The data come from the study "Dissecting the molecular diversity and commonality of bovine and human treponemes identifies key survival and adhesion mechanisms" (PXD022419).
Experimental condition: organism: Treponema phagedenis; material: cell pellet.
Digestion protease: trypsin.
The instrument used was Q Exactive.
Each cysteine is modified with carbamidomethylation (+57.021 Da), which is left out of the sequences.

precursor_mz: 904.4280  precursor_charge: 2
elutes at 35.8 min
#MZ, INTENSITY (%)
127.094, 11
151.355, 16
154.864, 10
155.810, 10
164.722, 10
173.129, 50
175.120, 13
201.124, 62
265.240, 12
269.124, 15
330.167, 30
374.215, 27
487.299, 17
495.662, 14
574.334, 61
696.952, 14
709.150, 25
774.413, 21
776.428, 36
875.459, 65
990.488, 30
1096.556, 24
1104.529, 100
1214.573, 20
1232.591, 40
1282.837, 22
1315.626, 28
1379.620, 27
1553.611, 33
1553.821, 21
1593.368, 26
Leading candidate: TVEVM[+15.9949]QNDTAESLAQR
Probability: 99%
Mods: oxidation on M5
Elemental formula: C72H122N22O30S
Calculated mass: 1806.8418 Da
Precursor mass error: -0.2 ppm
Bonds covered: 12 of 15
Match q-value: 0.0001
Source protein: Phosphoribosylglycinamide formyltransferase (purN, A0A0B7GRV5)
Order not shown by the fragments: T1-V2, A10-E11, A14-Q15
Assigned peaks: 175.120 [y1] | 374.215 [y3] | 487.299 [y4] | 574.334 [y5] | 774.413 [y7] | 875.459 [y8] | 990.488 [y9] | 1104.529 [y10] | 1232.591 [y11] | 1379.620 [y12] | 201.124 [b2] | 330.167 [b3] | 1214.573 [y11-H2O] | 1315.626 [y12-CH4SO] | 173.129 [a2]